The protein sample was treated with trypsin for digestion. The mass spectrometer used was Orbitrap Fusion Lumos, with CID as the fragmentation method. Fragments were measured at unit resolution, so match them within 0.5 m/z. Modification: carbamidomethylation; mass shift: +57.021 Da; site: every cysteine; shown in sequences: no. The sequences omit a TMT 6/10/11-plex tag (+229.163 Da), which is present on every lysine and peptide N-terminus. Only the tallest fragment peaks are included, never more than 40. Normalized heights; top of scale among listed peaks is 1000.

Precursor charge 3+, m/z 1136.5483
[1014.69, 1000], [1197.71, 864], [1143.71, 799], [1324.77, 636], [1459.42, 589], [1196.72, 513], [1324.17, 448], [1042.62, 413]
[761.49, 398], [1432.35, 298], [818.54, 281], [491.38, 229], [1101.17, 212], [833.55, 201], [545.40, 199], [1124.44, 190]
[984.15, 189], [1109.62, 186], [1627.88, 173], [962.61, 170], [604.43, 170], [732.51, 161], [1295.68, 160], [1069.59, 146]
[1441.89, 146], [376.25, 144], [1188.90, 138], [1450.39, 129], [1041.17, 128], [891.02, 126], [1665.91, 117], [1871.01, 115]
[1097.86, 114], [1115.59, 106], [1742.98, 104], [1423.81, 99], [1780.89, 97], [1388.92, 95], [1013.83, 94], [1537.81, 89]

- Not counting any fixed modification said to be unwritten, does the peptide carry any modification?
  Yes, as follows: oxidation on M20.

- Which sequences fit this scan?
  SEVSEGPVEPSNWDQNVQSM[Oxidation]ETQIDK (confidence 99%)

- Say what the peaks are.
  * 1014.69 = b8
* 1197.71 = y18 2+
* 1143.71 = b9
* 1324.77 = y9
* 1459.42 = b24 2+
* 1196.72 = y8
* 1324.17 = y21 2+
* 1042.62 = b17 2+
* 761.49 = b5
* 1432.35 = y23 2+
* 818.54 = b6
* 491.38 = y2
* 833.55 = y5
* 545.40 = b3
* 984.15 = y14 2+ or b16-H2O 2+
* 1109.62 = y7
* 1627.88 = b13
* 962.61 = y6
* 604.43 = y3
* 732.51 = y4
* 1295.68 = y20 2+
* 1441.89 = b12
* 376.25 = y1
* 1450.39 = b24-H2O 2+
* 1041.17 = y15 2+
* 891.02 = y13 2+
* 1665.91 = y12
* 1871.01 = b15
* 1097.86 = b18-H2O 2+
* 1115.59 = a9
* 1742.98 = b14
* 1423.81 = y10
* 1780.89 = y13
* 1388.92 = y22 2+
* 1537.81 = y11

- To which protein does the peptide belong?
  YLP motif-containing protein 1 (YLPM1, P49750), residues 912 to 937.

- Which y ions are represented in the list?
  y1, y2, y3, y4, y5, y6, y7, y8, y9, y10, y11, y12, y13, y15, y18, y20, y21, y22 and y23.

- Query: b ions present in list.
  b3, b5, b6, b8, b9, b12, b13, b14, b15, b17 and b24.